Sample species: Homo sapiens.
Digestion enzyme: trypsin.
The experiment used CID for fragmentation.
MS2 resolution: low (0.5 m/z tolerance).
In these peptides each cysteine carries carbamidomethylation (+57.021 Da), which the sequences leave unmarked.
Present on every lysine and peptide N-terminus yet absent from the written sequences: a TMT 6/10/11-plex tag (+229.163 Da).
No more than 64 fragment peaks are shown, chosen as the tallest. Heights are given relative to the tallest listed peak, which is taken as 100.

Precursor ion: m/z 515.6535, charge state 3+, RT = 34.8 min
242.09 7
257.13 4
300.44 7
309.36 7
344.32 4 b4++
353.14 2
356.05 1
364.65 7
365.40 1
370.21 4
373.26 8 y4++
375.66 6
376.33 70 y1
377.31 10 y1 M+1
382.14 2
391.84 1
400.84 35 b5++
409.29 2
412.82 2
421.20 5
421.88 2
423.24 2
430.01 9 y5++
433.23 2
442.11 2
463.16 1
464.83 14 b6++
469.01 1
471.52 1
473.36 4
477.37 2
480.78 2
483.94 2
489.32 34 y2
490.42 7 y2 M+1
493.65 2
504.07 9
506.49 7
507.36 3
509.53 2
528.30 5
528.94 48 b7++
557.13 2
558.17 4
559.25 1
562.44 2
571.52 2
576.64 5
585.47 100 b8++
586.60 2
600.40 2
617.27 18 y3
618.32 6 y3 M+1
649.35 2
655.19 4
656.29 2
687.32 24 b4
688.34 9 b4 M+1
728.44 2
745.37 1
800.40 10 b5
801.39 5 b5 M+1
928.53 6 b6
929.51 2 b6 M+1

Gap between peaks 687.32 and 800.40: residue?
Peak-to-peak difference 113.08; matches leucine or isoleucine (L/I), residue mass 113.08.

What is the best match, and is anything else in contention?
SQLELQQLK (prob. 99%)

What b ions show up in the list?
b4, b5, b6, b7 and b8.